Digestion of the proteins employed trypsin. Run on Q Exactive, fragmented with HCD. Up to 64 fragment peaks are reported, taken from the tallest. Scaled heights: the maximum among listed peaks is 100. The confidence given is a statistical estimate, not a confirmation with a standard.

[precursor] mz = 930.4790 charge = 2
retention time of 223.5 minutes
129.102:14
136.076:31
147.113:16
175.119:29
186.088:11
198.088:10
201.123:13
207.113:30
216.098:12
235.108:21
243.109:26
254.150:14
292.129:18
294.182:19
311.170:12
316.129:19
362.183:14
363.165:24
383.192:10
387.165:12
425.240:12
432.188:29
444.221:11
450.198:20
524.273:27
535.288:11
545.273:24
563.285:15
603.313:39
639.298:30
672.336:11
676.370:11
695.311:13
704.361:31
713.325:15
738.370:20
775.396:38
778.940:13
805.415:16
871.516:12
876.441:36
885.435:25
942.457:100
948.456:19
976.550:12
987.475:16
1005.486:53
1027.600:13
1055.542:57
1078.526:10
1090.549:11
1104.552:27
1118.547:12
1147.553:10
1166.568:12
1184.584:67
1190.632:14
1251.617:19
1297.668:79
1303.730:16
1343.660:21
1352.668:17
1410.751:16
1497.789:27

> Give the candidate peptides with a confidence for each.
AYQSLLELGFVDTEFK 0.99

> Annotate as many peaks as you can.
ion	m/z
y(1)-H2O	129.102
Y immonium	136.076
y(1)	147.113
QS-H2O internal	198.088
SL internal	201.123
a(2)	207.113
QS internal	216.098
b(2)	235.108
YQ internal	292.129
y(2)	294.182
b(3)	363.165
b(4)-H2O	432.188
b(4)	450.198
y(4)	524.273
a(5)	535.288
b(5)-H2O	545.273
b(5)	563.285
y(5)	639.298
b(6)	676.370
y(6)	738.370
b(7)	805.415
y(7)	885.435
y(8)	942.457
y(9)	1055.542
y(10)-H2O	1166.568
y(10)	1184.584
y(11)	1297.668
y(12)	1410.751
y(13)	1497.789

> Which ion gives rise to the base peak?
Identity of m/z 942.457: y(8) - the last 8 residues (GFVDTEFK), charge 1+.

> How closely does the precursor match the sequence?
Compared with the calculated m/z (930.4749), the error amounts to +4.4 ppm.

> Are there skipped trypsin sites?
No.

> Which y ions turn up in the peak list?
y1, y2, y4, y5, y6, y7, y8, y9, y10, y11, y12 and y13.